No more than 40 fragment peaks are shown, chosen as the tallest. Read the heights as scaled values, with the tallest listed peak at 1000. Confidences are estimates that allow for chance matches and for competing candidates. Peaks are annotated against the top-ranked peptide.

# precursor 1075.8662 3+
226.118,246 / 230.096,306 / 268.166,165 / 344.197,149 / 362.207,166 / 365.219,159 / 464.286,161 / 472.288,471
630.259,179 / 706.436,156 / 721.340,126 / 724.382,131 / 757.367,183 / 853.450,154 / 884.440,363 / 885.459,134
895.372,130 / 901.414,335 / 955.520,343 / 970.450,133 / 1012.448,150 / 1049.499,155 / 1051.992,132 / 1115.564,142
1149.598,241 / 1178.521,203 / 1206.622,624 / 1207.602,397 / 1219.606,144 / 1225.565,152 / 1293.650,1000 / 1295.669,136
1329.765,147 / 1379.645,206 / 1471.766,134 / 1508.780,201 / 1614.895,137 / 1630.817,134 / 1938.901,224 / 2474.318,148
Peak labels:
y7: 853.450
y10 +PQA: 1149.598
y11 +G: 1206.622
y12 +S: 1293.650
b17-H2O 2+: 901.414
a2: 230.096
int PGI: 268.166
int PPGI: 365.219
int PPGIV: 464.286
Peptide: C(cam)PPGIVPAC(cam)HNSIDTVTISGPQASMLEFVK
Conf.: low
Measured neutral mass: 3224.577 Da

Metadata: The sample derives from Ovis aries. Primary lymphatic muscle cells (passages 5-7) lysed in 8 M urea/2% SDS/ammonium bicarbonate, sonicated, reduced, alkylated, trypsin digested; label-free LC-MS/MS on Q Exactive Plus (spectral counting and MS1 area). Cleaved with trypsin.